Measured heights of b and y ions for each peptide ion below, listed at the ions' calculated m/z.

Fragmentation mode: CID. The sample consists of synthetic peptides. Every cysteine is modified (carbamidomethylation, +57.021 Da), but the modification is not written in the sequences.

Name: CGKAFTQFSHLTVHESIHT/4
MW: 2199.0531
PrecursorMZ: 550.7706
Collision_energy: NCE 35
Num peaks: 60
209.099 1 b(4)(2+)
218.059 3 b(2)
229.124 1 y(4)(2+)
257.124 9 y(2)
274.808 2 y(7)(3+)
308.491 1 y(8)(3+)
333.157 3 b(6)(2+)
346.154 5 b(3)
346.186 5 y(9)(3+)
362.175 19 y(6)(2+)
370.208 9 y(3)
391.872 9 y(10)(3+)
397.187 23 b(7)(2+)
411.709 5 y(7)(2+)
417.191 9 b(4)
420.883 12 y(11)(3+)
426.541 1 b(11)(3+)
457.241 25 y(4)
460.224 34 b(12)(3+)
462.233 21 y(8)(2+)
469.905 29 y(12)(3+)
493.247 7 b(13)(3+)
512.592 8 y(13)(3+)
514.237 54 b(9)(2+)
518.775 53 y(9)(2+)
538.933 92 b(14)(3+)
546.274 4 y(14)(3+)
564.260 7 b(5)
581.947 34 b(15)(3+)
582.766 17 b(10)(2+)
586.283 34 y(5)
587.304 45 y(10)(2+)
595.297 10 y(15)(3+)
610.958 21 b(16)(3+)
618.976 20 y(16)(3+)
630.820 70 y(11)(2+)
639.308 21 b(11)(2+)
648.653 20 b(17)(3+)
661.674 4 y(17)(3+)
665.308 10 b(6)
680.681 19 y(18)(3+)
689.832 18 b(12)(2+)
694.339 65 b(18)(3+)
704.354 100 y(12)(2+)
723.342 10 y(6)
739.366 45 b(13)(2+)
793.366 24 b(7)
807.896 8 b(14)(2+)
818.908 8 y(14)(2+)
822.410 4 y(7)
872.417 5 b(15)(2+)
892.442 1 y(15)(2+)
923.458 9 y(8)
940.435 5 b(8)
972.475 19 b(17)(2+)
1020.518 1 y(18)(2+)
1027.467 3 b(9)
1036.542 2 y(9)
1164.526 1 b(10)
1173.601 1 y(10)

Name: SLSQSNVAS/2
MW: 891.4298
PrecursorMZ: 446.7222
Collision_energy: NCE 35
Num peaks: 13
177.087 2 y(2)
201.123 44 b(2)
276.155 2 y(3)
288.155 8 b(3)
390.198 10 y(4)
416.214 37 b(4)
477.230 13 y(5)
503.246 5 b(5)
605.289 6 y(6)
617.289 12 b(6)
692.321 100 y(7)
716.357 9 b(7)
787.394 5 b(8)

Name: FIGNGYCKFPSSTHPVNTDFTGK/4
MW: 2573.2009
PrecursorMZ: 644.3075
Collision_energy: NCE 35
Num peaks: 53
204.134 1 y(2)
261.160 5 b(2)
284.142 1 y(5)(2+)
305.182 1 y(3)
318.181 1 b(3)
372.521 1 y(10)(3+)
391.688 1 y(7)(2+)
406.203 1 y(11)(3+)
432.224 1 b(4)
435.214 1 y(12)(3+)
441.222 1 y(8)(2+)
452.250 1 y(4)
464.225 1 y(13)(3+)
489.748 1 y(9)(2+)
496.576 7 y(14)(3+)
532.914 1 b(14)(3+)
544.255 4 b(9)(2+)
545.599 3 y(15)(3+)
558.278 1 y(10)(2+)
565.265 1 b(15)(3+)
567.277 1 y(5)
592.781 1 b(10)(2+)
598.287 1 b(16)(3+)
608.801 1 y(11)(2+)
652.309 1 b(6)
652.318 1 y(12)(2+)
668.325 1 y(6)
695.833 3 y(13)(2+)
695.995 3 y(18)(3+)
708.327 1 b(19)(3+)
730.337 1 b(13)(2+)
744.360 29 y(14)(2+)
753.016 4 y(20)(3+)
757.349 1 b(20)(3+)
772.023 100 y(21)(3+)
782.368 1 y(7)
791.032 1 b(21)(3+)
798.867 2 b(14)(2+)
809.718 3 y(22)(3+)
810.039 8 b(22)(3+)
812.340 1 b(7)
817.894 2 y(15)(2+)
881.436 1 y(8)
896.927 1 b(16)(2+)
940.435 1 b(8)
978.489 2 y(9)
1004.473 1 b(18)(2+)
1061.986 1 b(19)(2+)
1087.503 1 b(9)
1115.548 1 y(10)
1135.520 1 b(20)(2+)
1184.556 1 b(10)
1459.667 1 b(13)

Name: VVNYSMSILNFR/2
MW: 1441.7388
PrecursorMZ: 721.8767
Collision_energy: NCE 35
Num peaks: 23
313.187 17 b(3)
322.187 20 y(2)
436.230 48 y(3)
476.250 16 b(4)
484.255 1 y(8)(2+)
549.314 74 y(4)
563.282 20 b(5)
565.787 3 y(9)(2+)
622.808 69 y(10)(2+)
662.398 28 y(5)
672.342 8 y(11)(2+)
694.323 34 b(6)
749.430 100 y(6)
781.355 9 b(7)
880.471 86 y(7)
894.439 15 b(8)
967.503 94 y(8)
1007.523 23 b(9)
1121.566 14 b(10)
1130.566 36 y(9)
1244.609 40 y(10)
1268.634 5 b(11)
1343.678 1 y(11)

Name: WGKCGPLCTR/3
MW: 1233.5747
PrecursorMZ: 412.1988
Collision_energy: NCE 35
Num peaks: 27
175.119 5 y(1)
218.602 3 y(3)(2+)
244.108 5 b(2)
266.620 1 b(4)(2+)
275.144 1 y(4)(2+)
276.167 5 y(2)
295.131 1 b(5)(2+)
323.671 17 y(5)(2+)
343.658 2 b(6)(2+)
352.181 7 y(6)(2+)
372.203 3 b(3)
400.200 37 b(7)(2+)
432.197 11 y(7)(2+)
436.197 29 y(3)
480.215 3 b(8)(2+)
496.244 16 y(8)(2+)
524.755 100 y(9)(2+)
530.739 9 b(9)(2+)
532.234 3 b(4)
549.281 9 y(4)
589.255 3 b(5)
646.334 3 y(5)
686.308 1 b(6)
703.356 2 y(6)
799.392 1 b(7)
863.386 1 y(7)
959.423 1 b(8)

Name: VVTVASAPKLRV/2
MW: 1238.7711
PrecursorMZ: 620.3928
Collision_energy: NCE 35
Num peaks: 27
199.144 4 b(2)
274.187 3 y(2)
300.192 8 b(3)
342.232 1 y(6)(2+)
385.748 3 y(7)(2+)
387.271 3 y(3)
399.260 3 b(4)
421.266 15 y(8)(2+)
427.261 1 b(9)(2+)
470.801 16 y(9)(2+)
515.366 2 y(4)
521.324 100 y(10)(2+)
557.329 1 b(6)
561.853 17 b(11)(2+)
570.859 43 y(11)(2+)
612.419 51 y(5)
628.366 1 b(7)
683.456 26 y(6)
725.419 1 b(8)
770.488 62 y(7)
841.525 64 y(8)
853.514 1 b(9)
940.594 12 y(9)
966.598 3 b(10)
1041.641 20 y(10)
1122.699 1 b(11)
1140.710 1 y(11)

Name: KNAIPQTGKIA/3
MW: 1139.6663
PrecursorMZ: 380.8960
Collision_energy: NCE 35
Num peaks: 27
122.076 1 b(2)(2+)
166.121 1 y(3)(2+)
203.139 1 y(2)
214.137 4 b(4)(2+)
243.145 4 b(2)
245.155 9 y(5)(2+)
262.663 7 b(5)(2+)
309.184 3 y(6)(2+)
314.182 6 b(3)
326.692 49 b(6)(2+)
331.234 6 y(3)
357.711 45 y(7)(2+)
388.255 23 y(4)
405.727 2 b(8)(2+)
414.253 2 y(8)(2+)
427.266 100 b(4)
449.771 2 y(9)(2+)
469.775 7 b(9)(2+)
489.303 57 y(5)
524.319 4 b(5)
526.317 22 b(10)(2+)
617.362 2 y(6)
652.378 6 b(6)
714.414 1 y(7)
753.425 1 b(7)
810.447 1 b(8)
827.499 1 y(8)

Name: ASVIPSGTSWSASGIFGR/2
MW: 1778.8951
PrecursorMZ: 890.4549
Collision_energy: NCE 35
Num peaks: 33
258.145 2 b(3)
371.229 9 b(4)
379.209 5 y(3)
468.282 1 b(5)
492.293 1 y(4)
549.314 4 y(5)
555.314 1 b(6)
584.791 1 y(11)(2+)
612.335 1 b(7)
613.302 1 y(12)(2+)
636.346 5 y(6)
705.344 100 y(14)(2+)
707.383 7 y(7)
713.383 2 b(8)
761.886 18 y(15)(2+)
794.416 7 y(8)
800.415 2 b(9)
811.420 2 y(16)(2+)
980.495 5 y(9)
986.494 4 b(10)
1067.527 5 y(10)
1073.526 2 b(11)
1144.563 2 b(12)
1168.575 2 y(11)
1225.596 4 y(12)
1231.595 2 b(13)
1288.617 1 b(14)
1312.628 3 y(13)
1401.701 4 b(15)
1409.681 80 y(14)
1522.765 1 y(15)
1548.769 2 b(16)
1605.791 1 b(17)

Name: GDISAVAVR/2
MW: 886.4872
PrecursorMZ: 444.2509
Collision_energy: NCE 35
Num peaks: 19
173.056 3 b(2)
175.119 25 y(1)
258.169 8 y(5)(2+)
274.187 15 y(2)
286.140 18 b(3)
301.685 1 y(6)(2+)
345.224 66 y(3)
358.227 53 y(7)(2+)
373.172 45 b(4)
415.740 2 y(8)(2+)
444.209 1 b(5)
444.293 1 y(4)
515.330 100 y(5)
543.277 47 b(6)
602.362 78 y(6)
614.314 10 b(7)
713.383 15 b(8)
715.446 6 y(7)
830.473 1 y(8)

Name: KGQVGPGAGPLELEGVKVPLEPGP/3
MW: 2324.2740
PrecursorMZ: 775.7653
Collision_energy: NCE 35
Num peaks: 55
270.145 8 y(3)
284.166 1 b(6)(2+)
314.182 1 b(3)
348.195 1 b(8)(2+)
399.187 1 y(4)
413.251 1 b(4)
425.233 1 b(10)(2+)
468.282 1 y(9)(2+)
470.272 1 b(5)
512.271 1 y(5)
546.296 1 b(12)(2+)
561.314 1 y(11)(2+)
567.325 1 b(6)
602.838 1 b(13)(2+)
609.324 10 y(6)
624.346 1 b(7)
667.359 3 b(14)(2+)
682.377 5 y(13)(2+)
695.383 1 b(8)
695.870 1 b(15)(2+)
708.393 8 y(7)
745.404 9 b(16)(2+)
752.405 1 b(9)
787.445 1 y(15)(2+)
809.452 10 b(17)(2+)
836.488 3 y(8)
849.458 1 b(10)
851.475 1 y(17)(2+)
858.986 31 b(18)(2+)
879.985 1 y(18)(2+)
907.512 1 b(19)(2+)
928.512 1 y(19)(2+)
935.556 1 y(9)
957.023 1 y(20)(2+)
962.542 1 b(11)
964.054 5 b(20)(2+)
992.578 2 y(10)
1006.557 1 y(21)(2+)
1028.575 100 b(21)(2+)
1070.586 1 y(22)(2+)
1077.102 2 b(22)(2+)
1091.584 1 b(12)
1099.097 1 y(23)(2+)
1105.613 4 b(23)(2+)
1121.620 1 y(11)
1204.668 1 b(13)
1234.704 1 y(12)
1333.711 1 b(14)
1363.747 1 y(13)
1390.733 1 b(15)
1476.831 1 y(14)
1489.801 1 b(16)
1573.884 1 y(15)
1617.896 1 b(17)
1814.017 1 b(19)

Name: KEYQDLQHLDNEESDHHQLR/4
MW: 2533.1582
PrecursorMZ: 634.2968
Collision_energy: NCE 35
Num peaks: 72
185.112 1 y(4)(3+)
211.108 1 b(3)(2+)
230.798 1 y(5)(3+)
258.145 6 b(2)
269.140 2 y(6)(3+)
275.137 6 b(4)(2+)
277.164 18 y(4)(2+)
288.203 10 y(2)
298.151 2 y(7)(3+)
341.165 2 y(8)(3+)
345.693 73 y(5)(2+)
348.170 2 b(8)(3+)
384.179 2 y(9)(3+)
389.193 6 b(6)(2+)
403.207 9 y(6)(2+)
416.262 25 y(3)
421.208 6 b(3)
422.194 2 y(10)(3+)
424.207 2 b(10)(3+)
446.723 23 y(7)(2+)
453.222 17 b(7)(2+)
460.536 5 y(11)(3+)
498.231 9 y(12)(3+)
505.235 6 b(12)(3+)
511.244 17 y(8)(2+)
521.751 24 b(8)(2+)
543.917 53 y(13)(3+)
548.250 6 b(13)(3+)
549.267 10 b(4)
553.320 69 y(4)
575.765 21 y(9)(2+)
577.260 19 b(14)(3+)
578.293 28 b(9)(2+)
586.603 11 y(14)(3+)
615.603 20 b(15)(3+)
624.298 53 y(15)(3+)
635.807 1 b(10)(2+)
661.289 15 b(16)(3+)
662.640 17 y(16)(3+)
664.294 39 b(5)
690.300 71 y(11)(2+)
690.379 71 y(5)
692.828 16 b(11)(2+)
705.326 10 y(17)(3+)
746.842 66 y(12)(2+)
757.350 25 b(12)(2+)
759.681 70 y(18)(3+)
777.378 13 b(6)
787.356 14 b(19)(3+)
802.695 100 y(19)(3+)
805.406 7 y(6)
815.372 78 y(13)(2+)
821.871 17 b(13)(2+)
865.387 8 b(14)(2+)
879.401 18 y(14)(2+)
892.438 14 y(7)
905.436 28 b(7)
922.900 63 b(15)(2+)
991.430 14 b(16)(2+)
993.457 18 y(16)(2+)
1021.481 3 y(8)
1042.495 5 b(8)
1057.486 3 y(17)(2+)
1059.959 2 b(17)(2+)
1150.524 1 y(9)
1155.579 3 b(9)
1264.567 1 y(10)
1270.606 1 b(10)
1379.594 1 y(11)
1384.649 1 b(11)
1492.677 1 y(12)
1844.793 1 b(15)

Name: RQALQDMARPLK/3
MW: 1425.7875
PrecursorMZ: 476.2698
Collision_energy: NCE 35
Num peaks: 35
143.087 1 b(2)(2+)
147.113 3 y(1)
178.606 1 b(3)(2+)
179.128 1 y(3)(2+)
235.148 1 b(4)(2+)
257.179 1 y(4)(2+)
260.197 1 y(2)
285.167 1 b(2)
292.698 1 y(5)(2+)
299.177 1 b(5)(2+)
356.204 8 b(3)
357.250 7 y(3)
358.218 12 y(6)(2+)
415.731 3 y(7)(2+)
422.211 2 b(7)(2+)
457.729 100 b(8)(2+)
469.288 13 b(4)
513.351 8 y(4)
535.780 6 b(9)(2+)
536.303 5 y(9)(2+)
571.821 1 y(10)(2+)
584.306 15 b(10)(2+)
584.388 15 y(5)
597.347 4 b(5)
635.850 1 y(11)(2+)
640.848 41 b(11)(2+)
712.374 15 b(6)
715.428 5 y(6)
830.455 7 y(7)
843.414 1 b(7)
914.451 1 b(8)
958.514 1 y(8)
1070.552 1 b(9)
1071.598 1 y(9)
1142.635 1 y(10)

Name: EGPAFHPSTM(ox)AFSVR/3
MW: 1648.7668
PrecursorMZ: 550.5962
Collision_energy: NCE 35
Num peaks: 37
175.119 1 y(1)
187.071 1 b(2)
254.648 6 y(4)(2+)
274.187 3 y(2)
284.124 1 b(3)
290.166 5 y(5)(2+)
320.148 1 b(6)(2+)
355.161 1 b(4)
361.219 26 y(3)
363.684 19 y(6)(2+)
412.190 1 b(8)(2+)
414.208 8 y(7)(2+)
462.714 1 b(9)(2+)
502.230 2 b(5)
506.250 18 y(9)(2+)
508.288 38 y(4)
536.232 2 b(10)(2+)
571.750 1 b(11)(2+)
574.779 52 y(10)(2+)
579.325 46 y(5)
639.289 10 b(6)
645.285 1 b(12)(2+)
648.314 100 y(11)(2+)
683.832 18 y(12)(2+)
688.801 1 b(13)(2+)
726.360 7 y(6)
732.359 10 y(13)(2+)
736.341 1 b(7)
738.335 1 b(14)(2+)
760.869 2 y(14)(2+)
823.373 1 b(8)
827.408 1 y(7)
914.440 1 y(8)
924.421 1 b(9)
1011.493 2 y(9)
1071.456 1 b(10)
1142.494 1 b(11)

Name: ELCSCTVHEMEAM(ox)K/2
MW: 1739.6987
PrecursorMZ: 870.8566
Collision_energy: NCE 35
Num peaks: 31
294.148 6 y(2)
365.185 26 y(3)
403.165 9 b(3)
490.197 6 b(4)
494.205 18 b(8)(2+)
494.228 18 y(4)
546.247 8 y(9)(2+)
624.246 14 b(10)(2+)
625.268 27 y(5)
626.262 14 y(10)(2+)
650.227 4 b(5)
669.778 10 y(11)(2+)
724.286 29 b(12)(2+)
749.793 63 y(12)(2+)
751.275 10 b(6)
754.311 44 y(6)
797.804 13 b(13)(2+)
806.335 100 y(13)(2+)
850.343 16 b(7)
891.370 74 y(7)
987.402 30 b(8)
990.438 36 y(8)
1091.486 32 y(9)
1116.445 18 b(9)
1247.485 28 b(10)
1251.517 14 y(10)
1338.549 26 y(11)
1376.528 35 b(11)
1447.565 11 b(12)
1498.579 8 y(12)
1594.600 16 b(13)